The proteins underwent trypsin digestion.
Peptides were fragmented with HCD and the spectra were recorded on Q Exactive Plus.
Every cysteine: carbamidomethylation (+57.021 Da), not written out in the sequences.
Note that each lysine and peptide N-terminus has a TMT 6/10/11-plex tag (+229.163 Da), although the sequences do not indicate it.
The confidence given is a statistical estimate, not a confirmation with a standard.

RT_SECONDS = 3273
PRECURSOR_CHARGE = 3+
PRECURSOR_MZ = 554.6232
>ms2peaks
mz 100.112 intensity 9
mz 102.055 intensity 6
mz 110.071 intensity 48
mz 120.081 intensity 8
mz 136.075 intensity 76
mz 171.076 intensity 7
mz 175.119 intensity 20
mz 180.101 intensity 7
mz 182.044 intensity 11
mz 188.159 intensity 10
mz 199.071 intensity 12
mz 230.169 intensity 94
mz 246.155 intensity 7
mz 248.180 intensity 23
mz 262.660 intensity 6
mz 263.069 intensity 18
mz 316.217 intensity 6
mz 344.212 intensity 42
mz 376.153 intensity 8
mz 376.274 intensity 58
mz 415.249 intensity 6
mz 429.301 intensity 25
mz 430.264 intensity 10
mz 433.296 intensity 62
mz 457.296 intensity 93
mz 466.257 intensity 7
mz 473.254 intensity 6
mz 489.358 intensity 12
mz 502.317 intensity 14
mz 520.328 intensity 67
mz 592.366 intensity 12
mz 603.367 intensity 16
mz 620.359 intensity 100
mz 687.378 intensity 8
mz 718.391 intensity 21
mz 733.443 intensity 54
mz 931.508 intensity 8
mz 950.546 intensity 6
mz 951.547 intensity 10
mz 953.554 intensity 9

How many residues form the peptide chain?
It has 10 residues.

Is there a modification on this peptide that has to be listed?
Yes, the following: oxidation on M5 and oxidation on M7.

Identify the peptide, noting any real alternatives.
NIYLM(+15.99)DM(+15.99)SGK
Assignment confidence: 0.99

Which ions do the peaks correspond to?
376.274 y1+
433.296 y2+
520.328 y3+
344.212 b1+
457.296 b2+
620.359 b3+
733.443 b4+
502.317 y3-H2O+
603.367 y4-CH4SO+
718.391 y5-CH4SO+
931.508 b6-CH4SO+
316.217 a1+
429.301 a2+
592.366 a3+
263.069 internal M(+15.99)D
376.153 internal LM(+15.99)D
136.075 imm Y
230.169 cleaved tag

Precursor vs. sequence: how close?
Expected m/z 554.6263; deviation -5.6 ppm.

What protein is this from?
Replication protein A 70 kDa DNA-binding subunit (Rpa1, Q8VEE4), residues 354 to 363.

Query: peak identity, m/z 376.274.
The signal at m/z 376.274 is annotated y1+: the last residue (K), charge 1+.